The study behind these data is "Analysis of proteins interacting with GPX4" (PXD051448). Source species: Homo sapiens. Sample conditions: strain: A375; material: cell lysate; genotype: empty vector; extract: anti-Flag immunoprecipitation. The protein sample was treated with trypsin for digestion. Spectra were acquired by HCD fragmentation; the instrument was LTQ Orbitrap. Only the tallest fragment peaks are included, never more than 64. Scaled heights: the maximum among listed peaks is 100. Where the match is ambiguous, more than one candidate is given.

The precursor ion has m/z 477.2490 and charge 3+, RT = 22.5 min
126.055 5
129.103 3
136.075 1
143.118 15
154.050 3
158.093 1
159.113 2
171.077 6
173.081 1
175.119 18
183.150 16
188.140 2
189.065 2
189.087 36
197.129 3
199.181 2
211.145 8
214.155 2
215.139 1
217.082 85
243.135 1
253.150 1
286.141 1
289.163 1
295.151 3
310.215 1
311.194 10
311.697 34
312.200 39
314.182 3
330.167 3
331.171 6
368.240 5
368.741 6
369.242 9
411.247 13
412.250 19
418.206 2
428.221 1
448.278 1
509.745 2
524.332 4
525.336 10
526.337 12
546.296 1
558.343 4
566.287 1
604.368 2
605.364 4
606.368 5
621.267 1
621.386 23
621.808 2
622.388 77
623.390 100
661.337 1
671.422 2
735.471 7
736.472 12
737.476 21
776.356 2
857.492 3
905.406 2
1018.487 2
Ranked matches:
1. [Carbamidomethyl]-LQLLEDDKENR [0.40]
Precursor neutral mass: 1428.725 Da
Marked peaks:
126.055 5 ?
129.103 3 ?
136.075 1 ?
143.118 15 a1
154.050 3 ?
158.093 1 y1-NH3
159.113 2 ?
171.077 6 ?
173.081 1 ?
175.119 18 y1
183.150 16 ?
188.140 2 ?
189.065 2 ?
189.087 36 ?
197.129 3 ?
199.181 2 ?
211.145 8 ?
214.155 2 ?
215.139 1 ?
217.082 85 ?
243.135 1 ?
253.150 1 ?
286.141 1 ?
289.163 1 y2
295.151 3 ?
310.215 1 ?
311.194 10 ?
311.697 34 ?
312.200 39 ?
314.182 3 ?
330.167 3 ?
331.171 6 y5++
368.240 5 ?
368.741 6 ?
369.242 9 ?
411.247 13 ?
412.250 19 b3
418.206 2 y3
428.221 1 ?
448.278 1 ?
509.745 2 y8++
524.332 4 ?
525.336 10 b4
526.337 12 ?
546.296 1 y4
558.343 4 ?
566.287 1 y9++
604.368 2 ?
605.364 4 ?
606.368 5 ?
621.267 1 ?
621.386 23 ?
621.808 2 y10-NH3++
622.388 77 ?
623.390 100 ?
661.337 1 y5
671.422 2 ?
735.471 7 ?
736.472 12 ?
737.476 21 ?
776.356 2 y6
857.492 3 ?
905.406 2 y7
1018.487 2 y8